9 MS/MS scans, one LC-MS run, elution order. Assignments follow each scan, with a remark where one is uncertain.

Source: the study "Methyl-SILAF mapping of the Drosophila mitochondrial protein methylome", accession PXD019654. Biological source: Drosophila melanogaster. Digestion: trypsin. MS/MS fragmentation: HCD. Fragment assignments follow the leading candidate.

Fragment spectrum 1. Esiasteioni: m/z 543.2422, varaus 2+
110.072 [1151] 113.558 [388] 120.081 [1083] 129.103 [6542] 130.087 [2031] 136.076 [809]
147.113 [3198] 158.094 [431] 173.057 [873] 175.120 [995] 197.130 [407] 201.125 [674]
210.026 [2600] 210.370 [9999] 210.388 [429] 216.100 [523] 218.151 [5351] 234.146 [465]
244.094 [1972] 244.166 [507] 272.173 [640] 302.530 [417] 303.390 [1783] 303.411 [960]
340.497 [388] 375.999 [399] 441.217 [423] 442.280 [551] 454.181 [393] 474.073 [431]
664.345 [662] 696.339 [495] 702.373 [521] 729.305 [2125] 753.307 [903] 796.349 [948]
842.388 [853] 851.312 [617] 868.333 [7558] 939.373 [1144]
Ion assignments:
147.113	y1 +K
218.151	y2 +A
729.305	y7
842.388	y8 +I
173.057	b2 +DG
244.094	b3 +A
753.307	b8
868.333	b9 +D
939.373	b10 +A
129.103	y1-18
130.087	y1-17
201.125	y2-17
216.100	a3
Candidate peptides:
- DGAISEASDAK + a sodium ion in place of a proton (+21.982 Da) (site open) - 90%
Measured neutral mass: 1084.470 Da

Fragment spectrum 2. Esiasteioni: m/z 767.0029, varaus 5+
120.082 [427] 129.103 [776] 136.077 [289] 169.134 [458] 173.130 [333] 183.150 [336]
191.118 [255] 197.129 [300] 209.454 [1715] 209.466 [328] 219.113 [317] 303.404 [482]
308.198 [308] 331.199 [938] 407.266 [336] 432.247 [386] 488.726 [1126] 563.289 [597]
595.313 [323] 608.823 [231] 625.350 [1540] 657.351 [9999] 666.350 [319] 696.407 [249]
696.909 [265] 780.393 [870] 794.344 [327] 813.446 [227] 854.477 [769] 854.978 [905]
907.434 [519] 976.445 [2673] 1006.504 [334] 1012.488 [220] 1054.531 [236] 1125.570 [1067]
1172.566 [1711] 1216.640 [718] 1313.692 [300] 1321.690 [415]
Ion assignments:
331.199	y3 +PSK
432.247	y4 +T
595.313	y5 +Y
666.350	y6 +A
780.393	y7 +N
1012.488	y19^2
696.407	b12^2
854.477	b16^2
813.446	b23^3
129.103	y1-18
120.082	immonium F
136.077	immonium Y
696.909	b12^2 isotope
854.978	b16^2 isotope
Candidate peptides:
- RRQVAGHLIFVNSTAGVAGYKPDPADESLNAYTPSK picked at isotope +1 - 90%
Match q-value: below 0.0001
Measured neutral mass: 3829.978 Da (M+1 peak)

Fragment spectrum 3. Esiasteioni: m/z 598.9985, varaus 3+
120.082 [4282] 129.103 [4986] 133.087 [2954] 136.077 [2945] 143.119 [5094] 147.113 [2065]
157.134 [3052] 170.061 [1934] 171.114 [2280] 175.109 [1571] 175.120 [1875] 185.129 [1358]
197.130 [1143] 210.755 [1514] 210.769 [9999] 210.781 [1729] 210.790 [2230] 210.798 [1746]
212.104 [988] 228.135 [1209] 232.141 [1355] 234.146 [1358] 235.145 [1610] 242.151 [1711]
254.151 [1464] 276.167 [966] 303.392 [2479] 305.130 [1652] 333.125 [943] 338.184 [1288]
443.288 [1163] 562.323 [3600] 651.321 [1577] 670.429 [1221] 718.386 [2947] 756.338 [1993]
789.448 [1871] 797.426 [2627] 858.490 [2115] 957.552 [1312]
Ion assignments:
147.113	y1 +K
234.146	y2 +S
562.323	y6
789.448	y9 +GGI
171.114	b2 +AV
228.135	b3 +G
129.103	y1-18
143.119	a2
242.151	AAV internal
120.082	immonium F
Candidate peptides:
- AVGFVKDFAAGGISAAVSK - 90%
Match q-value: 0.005
Measured neutral mass: 1793.974 Da

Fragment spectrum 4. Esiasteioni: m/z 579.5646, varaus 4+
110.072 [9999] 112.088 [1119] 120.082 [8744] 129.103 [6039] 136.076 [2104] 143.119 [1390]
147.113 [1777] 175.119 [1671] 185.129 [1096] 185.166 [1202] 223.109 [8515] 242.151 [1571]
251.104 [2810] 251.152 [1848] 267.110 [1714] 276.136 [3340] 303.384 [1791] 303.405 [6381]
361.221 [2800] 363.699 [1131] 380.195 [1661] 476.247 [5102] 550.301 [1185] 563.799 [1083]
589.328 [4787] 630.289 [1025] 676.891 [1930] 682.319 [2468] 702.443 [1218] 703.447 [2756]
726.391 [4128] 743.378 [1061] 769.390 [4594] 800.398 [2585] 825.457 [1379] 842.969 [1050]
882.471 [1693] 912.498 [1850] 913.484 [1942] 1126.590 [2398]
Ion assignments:
175.119	y1 +R
361.221	y3 +VS
476.247	y4 +D
589.328	y5 +I
726.391	y6 +H
363.699	y6^2
825.457	y7 +V
912.498	y8 +S
1126.590	y10 +DV
563.799	y10^2
842.969	y15^2
251.104	b2 +SY
630.289	b5 +LHE
743.378	b6 +L
800.398	b7 +G
913.484	b8 +I
223.109	a2
251.152	LH internal
267.110	HE internal
380.195	LHE internal
110.072	immonium H
112.088	immonium R-17
120.082	immonium F
136.076	immonium Y
Candidate peptides:
- SYLHELGIFKDVSVHIDVSR picked at isotope +1 - 99%
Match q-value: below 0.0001
Measured neutral mass: 2314.229 Da (M+1 peak)

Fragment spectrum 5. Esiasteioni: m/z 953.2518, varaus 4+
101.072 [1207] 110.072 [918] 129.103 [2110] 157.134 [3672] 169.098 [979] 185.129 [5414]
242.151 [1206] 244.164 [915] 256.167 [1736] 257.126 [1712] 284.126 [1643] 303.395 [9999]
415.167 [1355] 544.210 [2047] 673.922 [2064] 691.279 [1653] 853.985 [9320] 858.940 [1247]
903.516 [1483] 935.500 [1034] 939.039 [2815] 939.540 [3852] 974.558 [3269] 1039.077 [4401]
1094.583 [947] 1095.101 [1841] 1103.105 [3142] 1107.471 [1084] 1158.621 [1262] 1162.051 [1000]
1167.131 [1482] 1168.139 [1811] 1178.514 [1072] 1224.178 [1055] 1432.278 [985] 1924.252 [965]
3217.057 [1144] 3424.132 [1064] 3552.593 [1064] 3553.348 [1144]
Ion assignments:
853.985	y15^2
903.516	y16^2 +V
939.039	y17^2 +A
974.558	y18^2 +A
1039.077	y19^2 +E
1103.105	y20^2 +Q
1167.131	y21^2 +Q
185.129	b2 +AI
256.167	b3 +A
1158.621	y21-17^2
157.134	a2
169.098	AP internal
242.151	LQ internal
257.126	QQ internal
284.126	PGE internal
415.167	PGEM internal
544.210	PGEME internal
691.279	PGEMEF internal
101.072	immonium Q
110.072	immonium H
939.540	y17^2 isotope
Candidate peptides:
- AIAPGEMEFSVTELQQEAAVPTSSTERLPSHLILR picked at isotope +2 - 85%
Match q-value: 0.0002
Measured neutral mass: 3808.978 Da (M+2 peak)

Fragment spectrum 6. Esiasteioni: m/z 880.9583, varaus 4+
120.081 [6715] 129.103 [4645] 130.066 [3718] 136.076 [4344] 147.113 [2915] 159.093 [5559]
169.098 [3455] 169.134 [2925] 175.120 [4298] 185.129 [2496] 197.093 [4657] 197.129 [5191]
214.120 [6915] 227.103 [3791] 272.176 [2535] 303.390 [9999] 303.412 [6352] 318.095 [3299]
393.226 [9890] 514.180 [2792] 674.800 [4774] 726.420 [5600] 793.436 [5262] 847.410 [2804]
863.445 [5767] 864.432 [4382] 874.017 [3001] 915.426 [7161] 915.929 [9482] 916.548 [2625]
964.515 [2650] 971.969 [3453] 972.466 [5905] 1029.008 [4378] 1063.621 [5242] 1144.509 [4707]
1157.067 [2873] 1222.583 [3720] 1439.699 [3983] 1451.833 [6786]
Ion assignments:
147.113	y1 +K
916.548	y9
1063.621	y10 +F
1451.833	y13 +PYK
726.420	y13^2
874.017	y16^2 +PVV
214.120	b2 +VN
129.103	y1-18
197.093	b2-17
514.180	b5-17
318.095	SDD internal
120.081	immonium F
136.076	immonium Y
Candidate peptides:
- VNSDDVPIFQAHGDYDPVVPYKFGQLSASLLK picked at isotope +1 - 60%
Measured neutral mass: 3519.804 Da (M+1 peak)

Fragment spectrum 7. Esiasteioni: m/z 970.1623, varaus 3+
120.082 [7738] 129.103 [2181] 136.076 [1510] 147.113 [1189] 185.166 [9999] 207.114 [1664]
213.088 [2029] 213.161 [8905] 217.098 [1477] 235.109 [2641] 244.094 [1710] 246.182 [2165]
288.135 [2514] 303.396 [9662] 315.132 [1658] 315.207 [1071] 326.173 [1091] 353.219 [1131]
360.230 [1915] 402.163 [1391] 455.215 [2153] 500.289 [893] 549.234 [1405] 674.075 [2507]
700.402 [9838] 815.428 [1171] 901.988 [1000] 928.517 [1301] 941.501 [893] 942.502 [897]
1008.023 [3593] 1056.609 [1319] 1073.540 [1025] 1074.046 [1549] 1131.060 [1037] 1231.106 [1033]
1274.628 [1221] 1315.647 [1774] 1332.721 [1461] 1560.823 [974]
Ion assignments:
147.113	y1 +K
246.182	y2 +V
700.402	y7
815.428	y8 +D
928.517	y9 +L
1056.609	y10 +K
1332.721	y12 +FE
1560.823	y14 +LD
901.988	y16^2 +LE
1008.023	y18^2 +PD
1073.540	y19^2 +M
1131.060	y20^2 +D
213.161	b2 +LV
360.230	b3 +F
129.103	y1-18
500.289	b5-18
185.166	a2
207.114	FS-28 internal
213.088	PD internal
217.098	FS-18 internal
235.109	FS internal
244.094	QD internal
315.132	AQD internal
326.173	PDL internal
402.163	SAQD internal
455.215	PDLE internal
120.082	immonium F
1074.046	y19^2 isotope
Candidate peptides:
- LVFSAQDMPDLELDFEKLDGPGKDVK picked at isotope +2 - 90%
- LVFSAQ(deam)DMPDLELDFEKLDGPGKDVK picked at isotope +1 - 10%
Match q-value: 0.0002
Measured neutral mass: 2907.465 Da (M+2 peak)

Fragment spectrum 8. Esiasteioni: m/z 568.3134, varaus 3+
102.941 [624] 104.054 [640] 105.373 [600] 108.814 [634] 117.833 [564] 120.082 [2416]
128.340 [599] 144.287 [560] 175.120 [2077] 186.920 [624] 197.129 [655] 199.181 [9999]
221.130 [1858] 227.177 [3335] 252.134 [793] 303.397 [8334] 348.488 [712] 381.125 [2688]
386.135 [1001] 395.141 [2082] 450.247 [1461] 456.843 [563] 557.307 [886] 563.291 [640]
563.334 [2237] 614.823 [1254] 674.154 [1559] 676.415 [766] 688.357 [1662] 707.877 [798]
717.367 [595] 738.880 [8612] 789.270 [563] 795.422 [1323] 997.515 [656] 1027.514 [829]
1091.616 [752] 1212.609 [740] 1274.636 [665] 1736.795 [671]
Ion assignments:
175.120	y1 +R
450.247	y3 +QF
563.334	y4 +L
676.415	y5 +L
1091.616	y9
614.823	y10^2 +D(na)
688.357	y11^2 +F
738.880	y12^2 +T
795.422	y13^2 +I
227.177	b2 +LI
1027.514	b9
199.181	a2
386.135	TFD(na) internal
120.082	immonium F
Candidate peptides:
- LITFDVTNTLLQFR + a sodium ion in place of a proton (+21.982 Da) (site open) - 90%
Measured neutral mass: 1701.918 Da

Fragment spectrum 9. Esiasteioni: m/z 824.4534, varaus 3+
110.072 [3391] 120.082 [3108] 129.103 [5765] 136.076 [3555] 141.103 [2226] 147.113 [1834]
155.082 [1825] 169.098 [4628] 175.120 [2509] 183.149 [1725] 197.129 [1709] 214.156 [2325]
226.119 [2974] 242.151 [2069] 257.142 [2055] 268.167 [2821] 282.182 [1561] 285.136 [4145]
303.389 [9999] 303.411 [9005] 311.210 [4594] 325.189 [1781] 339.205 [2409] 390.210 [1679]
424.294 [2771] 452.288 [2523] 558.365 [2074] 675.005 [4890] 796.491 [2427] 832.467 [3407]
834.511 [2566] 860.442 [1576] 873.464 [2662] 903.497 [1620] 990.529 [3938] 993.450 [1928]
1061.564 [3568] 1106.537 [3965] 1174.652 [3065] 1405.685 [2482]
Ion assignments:
175.120	y1 +R
832.467	y7
903.497	y8 +A
990.529	y9 +S
1061.564	y10 +A
1174.652	y11 +L
285.136	b2 +HF
873.464	b7
257.142	a2
325.189	NPL internal
110.072	immonium H
120.082	immonium F
Candidate peptides:
- HFFLLTNPLN(deam)VLASASKLEEAR - 75%
- HFFLLTNPLNVLASASKLEEAR picked at isotope +1 - 10%
Measured neutral mass: 2470.338 Da